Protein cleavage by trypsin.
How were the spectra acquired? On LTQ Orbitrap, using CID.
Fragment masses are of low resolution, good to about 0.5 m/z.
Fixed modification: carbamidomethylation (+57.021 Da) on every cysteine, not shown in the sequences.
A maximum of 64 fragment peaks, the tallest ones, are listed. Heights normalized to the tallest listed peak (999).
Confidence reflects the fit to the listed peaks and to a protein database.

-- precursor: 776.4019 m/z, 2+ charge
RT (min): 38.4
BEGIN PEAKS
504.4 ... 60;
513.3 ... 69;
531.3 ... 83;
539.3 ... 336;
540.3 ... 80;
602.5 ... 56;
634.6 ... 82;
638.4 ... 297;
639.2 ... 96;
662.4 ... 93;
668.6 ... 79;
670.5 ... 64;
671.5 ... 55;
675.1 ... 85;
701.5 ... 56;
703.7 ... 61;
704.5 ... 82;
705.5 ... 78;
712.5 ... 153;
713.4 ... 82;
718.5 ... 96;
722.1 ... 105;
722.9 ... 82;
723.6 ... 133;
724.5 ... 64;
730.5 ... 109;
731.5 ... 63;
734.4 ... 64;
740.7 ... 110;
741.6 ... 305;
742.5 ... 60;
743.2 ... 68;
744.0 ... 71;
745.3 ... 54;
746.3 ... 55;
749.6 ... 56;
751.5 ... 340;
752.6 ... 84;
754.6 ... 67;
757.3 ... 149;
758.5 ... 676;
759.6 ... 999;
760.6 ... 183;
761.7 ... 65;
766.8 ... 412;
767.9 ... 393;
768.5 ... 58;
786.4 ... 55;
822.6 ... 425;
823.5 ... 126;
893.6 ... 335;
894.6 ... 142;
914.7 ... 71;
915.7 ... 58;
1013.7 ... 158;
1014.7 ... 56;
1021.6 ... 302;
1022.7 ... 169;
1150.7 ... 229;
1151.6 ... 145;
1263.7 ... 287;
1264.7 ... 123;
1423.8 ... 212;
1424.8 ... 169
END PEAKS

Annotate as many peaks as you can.
539.3 y4, 638.4 y5 +V, 751.5 y6 +L, 822.6 y7 +A, 893.6 y8 +A, 1021.6 y9 +Q, 1150.7 y10 +E, 1263.7 y11 +L, 1423.8 y12 +C, 531.3 b4, 730.5 b6 +QA, 914.7 b8 +AL, 1013.7 b9 +V, 734.4 y6-NH3, 513.3 b4-H2O, 712.5 y12²⁺ or b6-H2O, 540.3 y4 iso1, 639.2 y5 iso1, 731.5 b6 iso1, 752.6 y6 iso1, 823.5 y7 iso1, 894.6 y8 iso1, 1014.7 b9 iso1, 1022.7 y9 iso1, 1151.6 y10 iso1, 1264.7 y11 iso1, 1424.8 y12 iso1

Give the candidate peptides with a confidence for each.
KCLEQAALVNYSR 99%

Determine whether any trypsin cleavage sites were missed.
Yes; the enzyme missed 1, after K1.

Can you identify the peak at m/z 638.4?
The peak at m/z 638.4 is y5: the last 5 residues (VNYSR), charge 1+.

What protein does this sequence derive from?
Calcium-dependent secretion activator 1 (Cadps, Q80TJ1), residues 842 to 854.

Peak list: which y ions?
y4, y5, y6, y7, y8, y9, y10, y11 and y12.